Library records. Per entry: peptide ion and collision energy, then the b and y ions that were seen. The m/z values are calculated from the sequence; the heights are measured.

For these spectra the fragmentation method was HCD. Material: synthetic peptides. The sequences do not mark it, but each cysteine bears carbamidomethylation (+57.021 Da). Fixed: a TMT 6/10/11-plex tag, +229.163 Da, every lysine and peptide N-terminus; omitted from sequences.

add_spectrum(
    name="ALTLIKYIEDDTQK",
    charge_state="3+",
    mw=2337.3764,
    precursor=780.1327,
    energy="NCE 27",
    mz_values=[301.207, 376.276, 414.291, 504.334, 515.339, 549.886, 605.382, 628.423, 631.418, 687.960, 720.409, 741.507, 752.481, 799.445, 809.995, 835.436, 855.988, 867.508, 912.530, 963.053, 964.478, 982.061, 1019.595, 1077.562, 1240.626],
    intensity_values=[238, 238, 190, 95, 95, 428, 761, 95, 476, 809, 619, 95, 619, 238, 999, 285, 95, 856, 95, 143, 238, 95, 143, 48, 48],
    annotation=["b(1)", "y(1)", "b(2)", "y(2)", "b(3)", "b(6)^2+", "y(3)", "b(4)", "b(7)^2+", "b(8)^2+", "y(4)", "b(5)", "b(9)^2+", "y(9)^2+", "b(10)^2+", "y(5)", "y(10)^2+", "b(11)^2+", "y(11)^2+", "y(12)^2+", "y(6)", "b(13)^2+", "y(13)^2+", "y(7)", "y(8)"]
)

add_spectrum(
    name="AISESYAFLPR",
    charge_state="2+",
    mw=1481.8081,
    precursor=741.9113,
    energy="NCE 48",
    mz_values=[175.119, 272.172, 301.207, 385.256, 414.291, 501.323, 532.324, 603.361, 630.366, 717.398, 766.425, 853.457, 880.461, 951.498, 982.499, 1069.531, 1098.567, 1182.615],
    intensity_values=[490, 519, 999, 90, 440, 230, 60, 70, 460, 699, 40, 130, 320, 180, 20, 50, 20, 30],
    annotation=["y(1)", "y(2)", "b(1)", "y(3)", "b(2)", "b(3)", "y(4)", "y(5)", "b(4)", "b(5)", "y(6)", "y(7)", "b(6)", "b(7)", "y(8)", "y(9)", "b(8)", "y(10)"]
)

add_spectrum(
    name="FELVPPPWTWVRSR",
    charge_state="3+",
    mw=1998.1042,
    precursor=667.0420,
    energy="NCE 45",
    mz_values=[175.119, 262.151, 352.204, 377.239, 418.252, 495.767, 506.281, 517.320, 544.293, 592.820, 619.365, 641.346, 703.400, 718.434, 804.448, 990.527, 1087.580, 1184.632, 1281.685],
    intensity_values=[100, 50, 10, 170, 10, 10, 999, 20, 110, 80, 909, 30, 30, 509, 40, 20, 70, 30, 30],
    annotation=["y(1)", "y(2)", "y(5)^2+", "b(1)", "y(3)", "y(7)^2+", "b(2)", "y(4)", "y(8)^2+", "y(9)^2+", "b(3)", "y(10)^2+", "y(5)", "b(4)", "y(6)", "y(7)", "y(8)", "y(9)", "y(10)"]
)

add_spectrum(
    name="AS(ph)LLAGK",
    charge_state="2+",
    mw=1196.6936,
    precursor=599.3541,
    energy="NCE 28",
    mz_values=[301.207, 376.276, 433.297, 468.206, 504.334, 581.290, 617.418, 694.374, 730.502, 765.411, 897.501],
    intensity_values=[539, 190, 629, 460, 999, 150, 769, 410, 789, 220, 50],
    annotation=["b(1)", "y(1)", "y(2)", "b(2)", "y(3)", "b(3)", "y(4)", "b(4)", "y(5)", "b(5)", "y(6)"]
)

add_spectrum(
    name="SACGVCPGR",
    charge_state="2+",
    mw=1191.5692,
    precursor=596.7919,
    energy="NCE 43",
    mz_values=[175.119, 232.140, 317.202, 329.193, 388.239, 489.224, 548.270, 605.291, 645.314, 704.360, 805.344, 864.391, 876.381],
    intensity_values=[591, 51, 387, 540, 316, 204, 347, 999, 214, 724, 163, 336, 245],
    annotation=["y(1)", "y(2)", "b(1)", "y(3)", "b(2)", "y(4)", "b(3)", "b(4)", "y(6)", "b(5)", "y(7)", "b(6)", "y(8)"]
)

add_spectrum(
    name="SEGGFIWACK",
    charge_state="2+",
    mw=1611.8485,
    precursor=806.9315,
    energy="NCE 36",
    mz_values=[317.202, 376.276, 446.245, 503.266, 536.306, 560.288, 607.344, 707.356, 793.423, 820.440, 906.507, 1006.520, 1077.557, 1110.597, 1167.618, 1237.587, 1296.661],
    intensity_values=[290, 699, 490, 120, 589, 290, 719, 999, 969, 979, 260, 450, 310, 110, 330, 110, 90],
    annotation=["b(1)", "y(1)", "b(2)", "b(3)", "y(2)", "b(4)", "y(3)", "b(5)", "y(4)", "b(6)", "y(5)", "b(7)", "b(8)", "y(7)", "y(8)", "b(9)", "y(9)"]
)

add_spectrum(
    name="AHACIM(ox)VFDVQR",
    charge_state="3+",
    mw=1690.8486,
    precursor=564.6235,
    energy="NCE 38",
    mz_values=[175.119, 219.637, 255.155, 301.207, 303.178, 332.674, 335.171, 391.713, 402.246, 438.266, 465.230, 509.303, 514.765, 517.273, 664.341, 669.334, 763.410, 782.418, 910.445, 929.453, 1023.529],
    intensity_values=[220, 250, 180, 160, 60, 10, 999, 280, 480, 559, 290, 460, 20, 250, 509, 270, 360, 60, 80, 10, 20],
    annotation=["y(1)", "b(2)^2+", "b(3)^2+", "b(1)", "y(2)", "y(5)^2+", "b(4)^2+", "b(5)^2+", "y(3)", "b(2)", "b(6)^2+", "b(3)", "b(7)^2+", "y(4)", "y(5)", "b(4)", "y(6)", "b(5)", "y(7)", "b(6)", "y(8)"]
)

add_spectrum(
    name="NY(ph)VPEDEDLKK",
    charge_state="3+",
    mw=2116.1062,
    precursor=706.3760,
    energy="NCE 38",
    mz_values=[344.213, 367.270, 376.276, 423.812, 481.326, 545.847, 587.243, 603.361, 667.882, 686.311, 716.408, 733.534, 765.943, 846.618, 871.426, 887.457, 912.407, 961.645, 1027.433, 1090.687, 1156.476, 1271.503, 1431.810],
    intensity_values=[270, 60, 350, 999, 150, 699, 330, 200, 30, 589, 649, 60, 120, 50, 90, 60, 80, 40, 250, 20, 20, 130, 140],
    annotation=["b(1)", "y(2)^2+", "y(1)", "y(3)^2+", "y(4)^2+", "y(5)^2+", "b(2)", "y(6)^2+", "y(7)^2+", "b(3)", "y(8)^2+", "y(2)", "y(9)^2+", "y(3)", "b(10)^2+", "y(10)^2+", "b(5)", "y(4)", "b(6)", "y(5)", "b(7)", "b(8)", "y(8)"]
)

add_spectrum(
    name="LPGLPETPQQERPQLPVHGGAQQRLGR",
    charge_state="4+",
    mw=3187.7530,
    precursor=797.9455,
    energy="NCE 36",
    mz_values=[175.119, 343.254, 497.328, 540.294, 610.413, 638.355, 751.409, 785.091, 788.438, 807.453, 836.508, 860.456, 885.501, 898.151, 937.556, 942.523, 949.509, 957.536, 1005.554, 1055.597, 1126.610, 1290.181],
    intensity_values=[95, 999, 95, 95, 333, 95, 48, 95, 48, 190, 95, 238, 48, 48, 95, 95, 523, 48, 48, 95, 95, 95],
    annotation=["y(1)", "b(1)", "b(3)", "y(10)^2+", "b(4)", "y(12)^2+", "y(20)^3+", "y(21)^3+", "b(12)^2+", "y(15)^2+", "b(6)", "y(23)^3+", "y(8)", "y(24)^3+", "b(7)", "y(9)", "y(26)^3+", "b(15)^2+", "b(26)^3+", "b(17)^2+", "y(20)^2+", "y(23)^2+"]
)

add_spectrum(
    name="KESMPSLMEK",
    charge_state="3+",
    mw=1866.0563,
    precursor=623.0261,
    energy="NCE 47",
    mz_values=[294.218, 358.739, 376.276, 402.255, 467.775, 505.318, 516.302, 559.818, 587.428, 616.360, 636.359, 716.471, 749.443, 803.503, 836.475, 933.528, 934.543, 1031.596, 1118.628],
    intensity_values=[290, 979, 979, 999, 420, 460, 130, 270, 250, 80, 370, 190, 190, 190, 130, 210, 190, 20, 30],
    annotation=["b(1)^2+", "b(2)^2+", "y(1)", "b(3)^2+", "b(4)^2+", "y(2)", "b(5)^2+", "b(6)^2+", "b(1)", "b(7)^2+", "y(3)", "b(2)", "y(4)", "b(3)", "y(5)", "y(6)", "b(4)", "b(5)", "b(6)"]
)

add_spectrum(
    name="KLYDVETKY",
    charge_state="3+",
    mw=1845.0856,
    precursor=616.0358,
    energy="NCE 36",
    mz_values=[182.081, 294.218, 350.760, 385.218, 432.291, 489.805, 539.339, 587.428, 603.860, 640.387, 654.384, 700.512, 769.429, 863.576, 868.498, 978.602, 983.525, 1077.671, 1146.588, 1206.714, 1259.672, 1307.761],
    intensity_values=[10, 110, 130, 10, 120, 999, 210, 50, 210, 240, 70, 20, 210, 10, 350, 160, 130, 50, 80, 80, 70, 30],
    annotation=["y(1)", "b(1)^2+", "b(2)^2+", "y(4)^2+", "b(3)^2+", "b(4)^2+", "y(2)", "b(1)", "b(6)^2+", "y(3)", "b(7)^2+", "b(2)", "y(4)", "b(3)", "y(5)", "b(4)", "y(6)", "b(5)", "y(7)", "b(6)", "y(8)", "b(7)"]
)

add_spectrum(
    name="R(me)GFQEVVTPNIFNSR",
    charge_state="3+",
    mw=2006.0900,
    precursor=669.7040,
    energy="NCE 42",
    mz_values=[175.119, 200.647, 229.158, 262.151, 302.692, 366.721, 376.194, 400.287, 424.225, 431.243, 457.308, 480.777, 523.262, 530.311, 580.835, 604.377, 636.346, 686.383, 732.435, 750.389, 816.459, 847.442, 861.478, 948.490, 960.546, 1047.558, 1059.615, 1146.627, 1160.662],
    intensity_values=[110, 10, 10, 50, 20, 150, 60, 20, 40, 999, 20, 320, 150, 120, 50, 20, 90, 20, 40, 140, 20, 370, 250, 80, 80, 60, 20, 20, 10],
    annotation=["y(1)", "b(1)^2+", "b(2)^2+", "y(2)", "b(3)^2+", "b(4)^2+", "y(3)", "b(1)", "y(7)^2+", "b(5)^2+", "b(2)", "b(6)^2+", "y(4)", "b(7)^2+", "b(8)^2+", "b(3)", "y(5)", "b(10)^2+", "b(4)", "y(6)", "b(12)^2+", "y(7)", "b(5)", "y(8)", "b(6)", "y(9)", "b(7)", "y(10)", "b(8)"]
)